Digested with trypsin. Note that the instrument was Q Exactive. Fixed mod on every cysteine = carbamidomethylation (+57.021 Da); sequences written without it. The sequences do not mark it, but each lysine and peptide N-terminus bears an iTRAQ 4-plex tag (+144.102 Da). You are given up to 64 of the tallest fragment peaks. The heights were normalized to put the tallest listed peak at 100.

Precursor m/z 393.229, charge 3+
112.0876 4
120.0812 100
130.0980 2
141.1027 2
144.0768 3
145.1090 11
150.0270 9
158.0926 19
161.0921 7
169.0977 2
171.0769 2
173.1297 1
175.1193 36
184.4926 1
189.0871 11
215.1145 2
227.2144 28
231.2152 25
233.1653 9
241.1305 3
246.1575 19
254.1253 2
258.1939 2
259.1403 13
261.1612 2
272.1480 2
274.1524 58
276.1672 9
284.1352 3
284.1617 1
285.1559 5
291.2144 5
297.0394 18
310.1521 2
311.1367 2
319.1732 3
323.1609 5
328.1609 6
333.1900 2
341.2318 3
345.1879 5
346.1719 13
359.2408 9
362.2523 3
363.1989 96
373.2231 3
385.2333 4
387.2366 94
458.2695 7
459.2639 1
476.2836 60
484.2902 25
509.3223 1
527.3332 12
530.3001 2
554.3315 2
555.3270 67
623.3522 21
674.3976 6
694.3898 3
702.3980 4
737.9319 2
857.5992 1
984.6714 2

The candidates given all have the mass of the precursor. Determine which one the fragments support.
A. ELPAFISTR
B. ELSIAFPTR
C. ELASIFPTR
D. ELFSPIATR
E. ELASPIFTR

Which one? A, ELPAFISTR. b and y ions matched: 11 for A, 5 for B, 6 for C, 4 for D and 5 for E.

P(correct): 0.99
Fragment assignments: 112.09 -> imm(R-NH3); 120.08 -> imm(F); 141.10 -> int. PA-CO; 145.11 -> whole tag; 158.09 -> y1-NH3; 161.09 -> int. ST-CO; 169.10 -> int. PA; 171.08 -> int. ST-H2O; 175.12 -> y1; 189.09 -> int. ST; 233.17 -> int. FI-CO; 246.16 -> a1; 259.14 -> y2-NH3; 261.16 -> int. FI; 274.15 -> b1; 276.17 -> y2; 345.19 -> y3-H2O; 346.17 -> y3-NH3; 359.24 -> a2; 363.20 -> y3; 387.24 -> b2; 458.27 -> y4-H2O; 476.28 -> y4; 484.29 -> b3; 527.33 -> a4; 555.33 -> b4; 623.35 -> y5; 674.40 -> a5; 694.39 -> y6; 702.40 -> b5